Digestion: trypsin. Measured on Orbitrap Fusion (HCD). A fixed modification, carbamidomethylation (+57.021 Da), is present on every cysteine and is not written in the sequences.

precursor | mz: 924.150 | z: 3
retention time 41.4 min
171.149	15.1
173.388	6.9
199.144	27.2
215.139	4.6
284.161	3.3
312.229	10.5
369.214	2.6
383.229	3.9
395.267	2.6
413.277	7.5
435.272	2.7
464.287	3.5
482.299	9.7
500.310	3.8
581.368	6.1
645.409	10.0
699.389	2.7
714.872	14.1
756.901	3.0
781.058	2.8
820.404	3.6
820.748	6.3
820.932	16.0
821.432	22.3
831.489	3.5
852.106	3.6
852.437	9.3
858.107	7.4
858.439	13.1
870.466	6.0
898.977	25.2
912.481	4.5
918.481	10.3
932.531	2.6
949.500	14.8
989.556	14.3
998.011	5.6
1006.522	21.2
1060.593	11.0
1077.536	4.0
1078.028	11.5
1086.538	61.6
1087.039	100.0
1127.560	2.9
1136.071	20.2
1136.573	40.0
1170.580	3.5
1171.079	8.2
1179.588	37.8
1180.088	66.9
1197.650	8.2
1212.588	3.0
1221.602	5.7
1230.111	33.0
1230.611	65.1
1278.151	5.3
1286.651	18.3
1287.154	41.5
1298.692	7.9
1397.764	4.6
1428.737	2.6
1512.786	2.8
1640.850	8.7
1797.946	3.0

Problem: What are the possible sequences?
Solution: {"VVLTSVCNTGVGADVTHAGTWPIFLR": 0.99}

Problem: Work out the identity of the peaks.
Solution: 1087.039: y20 2+ M+1 | 1180.088: y22 2+ M+1 | 1230.611: y23 2+ M+1 | 1086.538: y20 2+ | 1287.154: y24 2+ M+1 | 1136.573: y21 2+ M+1 | 1179.588: y22 2+ | 1230.111: y23 2+ | 199.144: b2 | 898.977: y17 2+ | 821.432: y15 2+ M+1 | 1006.522: y19 2+ | 1136.071: y21 2+ | 1286.651: y24 2+ | 820.932: y15 2+ | 171.149: a2 | 949.500: y18 2+ | 989.556: y8 | 858.439: y24 3+ M+1 | 1078.028: y20-NH3 2+ | 1060.593: y9 | 312.229: b3 | 918.481: prec-NH3 3+ | 645.409: y5 | 482.299: b5-H2O | 1640.850: y15 | 1171.079: y22-NH3 2+ | 1197.650: y10 | 1298.692: y11 | 413.277: b4 | 858.107: y24 3+ | 581.368: b6-H2O | 870.466: y16 2+ | 1221.602: y23-NH3 2+ | 998.011: y19-NH3 2+ | 1278.151: y24-NH3 2+ | 1397.764: y12 | 215.139: int. LT | 1077.536: y20-H2O 2+ | 500.310: b5 | 820.404: y23 3+ | 831.489: y6 | 1170.580: b12-NH3 | 756.901: y13 2+ | 1127.560: y21-NH3 2+ | 1512.786: y13 | 699.389: y12 2+ | 435.272: y3 | 932.531: y7 | 395.267: b4-H2O